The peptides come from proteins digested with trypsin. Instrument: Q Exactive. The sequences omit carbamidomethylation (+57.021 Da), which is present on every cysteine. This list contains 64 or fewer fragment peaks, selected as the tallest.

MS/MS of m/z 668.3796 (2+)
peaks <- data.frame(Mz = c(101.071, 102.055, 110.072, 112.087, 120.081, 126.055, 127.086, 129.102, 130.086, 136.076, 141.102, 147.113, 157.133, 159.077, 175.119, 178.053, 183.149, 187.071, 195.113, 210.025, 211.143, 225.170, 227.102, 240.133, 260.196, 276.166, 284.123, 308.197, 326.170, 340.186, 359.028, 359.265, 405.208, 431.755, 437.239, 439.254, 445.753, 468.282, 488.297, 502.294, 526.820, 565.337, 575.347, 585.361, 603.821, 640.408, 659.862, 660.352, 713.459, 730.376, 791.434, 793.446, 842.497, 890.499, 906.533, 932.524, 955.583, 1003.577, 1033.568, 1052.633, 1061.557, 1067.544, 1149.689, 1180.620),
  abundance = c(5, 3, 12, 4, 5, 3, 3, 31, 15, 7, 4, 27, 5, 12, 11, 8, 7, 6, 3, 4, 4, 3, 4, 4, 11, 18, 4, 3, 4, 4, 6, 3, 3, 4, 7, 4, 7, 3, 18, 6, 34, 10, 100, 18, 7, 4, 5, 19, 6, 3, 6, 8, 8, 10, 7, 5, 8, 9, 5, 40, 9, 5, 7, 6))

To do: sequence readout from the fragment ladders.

With a charge of 2+, the precursor at m/z 668.3796 amounts to 1334.745 Da as a neutral molecule.

From the C-terminus, the y series, with water plus one proton (19.018) as its origin:
y1 147.113: +128.095 = K
y2 260.196: +113.083 = L/I
y3 359.265: +99.069 = V
y5 585.361: +226.096 = tentatively E + P, order unknown
y6 713.459: +128.098 = K
y7 842.497: +129.038 = E
y8 955.583: +113.086 = L/I
y9 1052.633: +97.050 = P
y10 1149.689: +97.056 = P
From the last y ion to the whole peptide (MH+): 186.06 = tentatively W, or A + D, or E + G, order unknown

Reading from the N-terminal end, the b series starts at a proton (1.007):
b(n) 187.071: +186.064 = tentatively W, or A + D, or E + G, order unknown
b(n) 284.123: +97.052 = P

Reading, N- to C-terminus: [gap 186.064]PPLEK[gap 226.096]VLK (unresolved stretches are given as masses). Any L could be I.

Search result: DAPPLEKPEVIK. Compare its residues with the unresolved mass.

186.064 Da is DA, whose residues add up to 186.064.
226.096 Da is PE, whose residues add up to 226.095.
Calculated mass 1334.745 Da; observed 1334.745 Da.

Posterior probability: 99%
Annotation:
- imm(E), 102.055
- y1-H2O, 129.102
- y1-NH3, 130.086
- y1, 147.113
- a2, 159.077
- PL-CO internal, 183.149
- b2, 187.071
- PP internal, 195.113
- PL internal, 211.143
- PE internal, 227.102
- y2, 260.196
- b3, 284.123
- PPL internal, 308.197
- PEV internal, 326.170
- PLE internal, 340.186
- y3, 359.265
- PPLE internal, 437.239
- PEVI internal, 439.254
- PLEK internal, 468.282
- y9(2+), 526.820
- PPLEK internal, 565.337
- y10(2+), 575.347
- y5, 585.361
- precursor-NH3(2+), 659.862
- y6, 713.459
- y7, 842.497
- y8, 955.583
- y9, 1052.633
- y10, 1149.689
Probable co-eluting peptide: RISGLIYEETR (2+, m/z 668.87): y1 175.119, y2 276.166, y3 405.208, b8 932.524, b9 1061.557, y10 1180.620